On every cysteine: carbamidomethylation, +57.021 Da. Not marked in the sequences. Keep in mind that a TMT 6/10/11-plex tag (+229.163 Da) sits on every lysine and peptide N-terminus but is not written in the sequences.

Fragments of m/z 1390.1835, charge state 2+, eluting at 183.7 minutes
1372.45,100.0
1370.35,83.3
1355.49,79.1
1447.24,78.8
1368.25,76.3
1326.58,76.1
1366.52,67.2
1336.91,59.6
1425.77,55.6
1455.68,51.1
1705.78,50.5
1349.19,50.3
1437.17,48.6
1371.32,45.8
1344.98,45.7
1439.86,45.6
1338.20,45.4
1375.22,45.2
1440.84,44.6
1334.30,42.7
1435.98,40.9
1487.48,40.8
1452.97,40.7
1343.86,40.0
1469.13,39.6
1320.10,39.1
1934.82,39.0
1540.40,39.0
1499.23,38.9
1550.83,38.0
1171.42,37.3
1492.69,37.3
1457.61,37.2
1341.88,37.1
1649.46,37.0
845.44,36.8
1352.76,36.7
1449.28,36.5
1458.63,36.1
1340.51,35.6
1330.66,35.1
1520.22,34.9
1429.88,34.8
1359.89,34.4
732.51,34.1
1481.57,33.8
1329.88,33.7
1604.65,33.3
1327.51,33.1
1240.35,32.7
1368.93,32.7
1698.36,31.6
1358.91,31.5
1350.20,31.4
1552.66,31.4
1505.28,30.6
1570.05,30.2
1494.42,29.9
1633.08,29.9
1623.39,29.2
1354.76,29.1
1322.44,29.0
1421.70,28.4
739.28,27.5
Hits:
1) FPEELTQTFMSCNLITGMFQR (0.90)
PTMs: only the fixed ones; Theoretical neutral mass: 2778.3382 Da; Error: +5.1 ppm; Intensity explained: 16%; Bond coverage: 7 of 20; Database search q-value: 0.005; Protein match: Elongation factor 1-gamma (EEF1G, P26641); Position in protein: 328-348; Observed mass: 2778.352 Da
Assigned peaks: 739.28 [y6]; 1326.58 [y11]; 1457.61 [y12]; 1604.65 [y13]; 1705.78 [y14]; 1934.82 [y16]; 732.51 [b4]; 845.44 [b5]; 1322.44 [b9]; 1327.51 [y11 iso1]; 1458.63 [y12 iso1]

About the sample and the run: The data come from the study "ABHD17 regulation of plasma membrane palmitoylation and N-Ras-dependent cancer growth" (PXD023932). The sample was taken from Homo sapiens. The sample: strain: OCI-AML3; material: cells. The digest was prepared with trypsin. Spectra were acquired by CID fragmentation. Fragment tolerance: 0.5 m/z.